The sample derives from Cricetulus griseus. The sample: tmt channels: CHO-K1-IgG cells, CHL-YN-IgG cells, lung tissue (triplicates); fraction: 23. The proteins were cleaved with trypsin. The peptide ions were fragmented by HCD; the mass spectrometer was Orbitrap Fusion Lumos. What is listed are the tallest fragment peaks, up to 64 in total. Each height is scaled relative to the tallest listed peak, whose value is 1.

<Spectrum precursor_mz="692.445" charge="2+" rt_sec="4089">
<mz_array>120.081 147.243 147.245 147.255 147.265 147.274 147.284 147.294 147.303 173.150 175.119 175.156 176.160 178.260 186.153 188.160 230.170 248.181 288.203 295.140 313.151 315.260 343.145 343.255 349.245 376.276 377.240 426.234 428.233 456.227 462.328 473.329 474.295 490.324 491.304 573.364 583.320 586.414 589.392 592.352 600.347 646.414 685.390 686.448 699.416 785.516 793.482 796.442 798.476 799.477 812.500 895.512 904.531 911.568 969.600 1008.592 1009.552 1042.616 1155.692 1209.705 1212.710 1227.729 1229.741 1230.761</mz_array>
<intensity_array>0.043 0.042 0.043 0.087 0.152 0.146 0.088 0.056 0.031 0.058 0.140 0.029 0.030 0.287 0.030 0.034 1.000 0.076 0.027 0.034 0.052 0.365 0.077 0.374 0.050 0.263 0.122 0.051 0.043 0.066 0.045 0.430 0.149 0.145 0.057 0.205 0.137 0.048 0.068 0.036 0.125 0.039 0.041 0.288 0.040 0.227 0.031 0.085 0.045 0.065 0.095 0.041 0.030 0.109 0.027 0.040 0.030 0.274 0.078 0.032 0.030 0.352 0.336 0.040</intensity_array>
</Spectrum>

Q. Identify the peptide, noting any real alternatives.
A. (tmt)-LPMNLLPK(tmt), probable

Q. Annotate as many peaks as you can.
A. 230.170 cleaved tag | 315.260 a_1 | 343.145 int. PMN | 343.255 b_1 | 376.276 y_1 | 456.227 int. PMNL | 473.329 y_2 | 586.414 y_3 | 685.390 b_4 | 798.476 b_5 | 911.568 b_6
Likely interfering peptide: (tmt)-IMVLVPSQLR/2 at m/z 692.93, with 175.119 y_1 | 288.203 y_2 | 474.295 b_2 | 573.364 b_3 | 600.347 y_5 | 686.448 b_4 | 699.416 y_6 | 785.516 b_5 | 812.500 y_7 | 969.600 b_7 | 1042.616 y_9